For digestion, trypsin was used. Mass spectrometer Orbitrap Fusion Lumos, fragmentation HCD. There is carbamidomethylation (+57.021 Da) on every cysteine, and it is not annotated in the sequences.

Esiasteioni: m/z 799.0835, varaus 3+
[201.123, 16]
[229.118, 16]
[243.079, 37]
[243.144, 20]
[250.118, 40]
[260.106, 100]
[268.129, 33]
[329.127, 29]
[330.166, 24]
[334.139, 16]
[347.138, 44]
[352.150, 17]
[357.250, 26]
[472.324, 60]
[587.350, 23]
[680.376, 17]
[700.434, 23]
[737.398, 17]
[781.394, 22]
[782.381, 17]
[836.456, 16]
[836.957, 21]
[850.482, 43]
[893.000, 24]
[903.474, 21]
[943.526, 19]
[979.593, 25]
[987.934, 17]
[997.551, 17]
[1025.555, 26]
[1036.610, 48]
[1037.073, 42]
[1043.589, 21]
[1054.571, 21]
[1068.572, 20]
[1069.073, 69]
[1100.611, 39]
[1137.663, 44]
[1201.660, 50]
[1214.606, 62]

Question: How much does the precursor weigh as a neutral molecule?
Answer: 2394.229 Da, which is the difference m/z − 1.00728 multiplied by 3.

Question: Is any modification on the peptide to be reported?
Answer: Yes. The peptide carries the following: oxidation on M14.

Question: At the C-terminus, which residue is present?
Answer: Arginine (R).

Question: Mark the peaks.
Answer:
  472.324 y4
  587.350 y5
  700.434 y6
  1043.589 y9
  1100.611 y10
  1201.660 y11
  836.456 y15++
  893.000 y16++
  943.526 y17++
  1068.572 y19++
  260.106 b2
  347.138 b3
  979.593 y9-CH4SO
  1036.610 y10-CH4SO
  1137.663 y11-CH4SO
  243.079 b2-NH3
  329.127 b3-H2O
  201.123 internal LD-CO
  229.118 internal LD
  243.144 internal NK
  330.166 internal TLD
  334.139 internal SYT-H2O
  352.150 internal SYT
  836.957 y15++ iso1

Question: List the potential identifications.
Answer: {"MQSYTLDLNKTGPM[Oxidation]VLDALLR": 0.99}

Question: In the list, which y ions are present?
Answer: y4, y5, y6, y9, y10, y11, y15, y16, y17 and y19.

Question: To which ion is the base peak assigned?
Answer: The ion observed at m/z 260.106 is b2. It represents the first 2 residues (MQ), charge 1+.

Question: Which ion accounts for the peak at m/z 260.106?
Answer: m/z 260.106 corresponds to b2, i.e. the first 2 residues (MQ), charge 1+.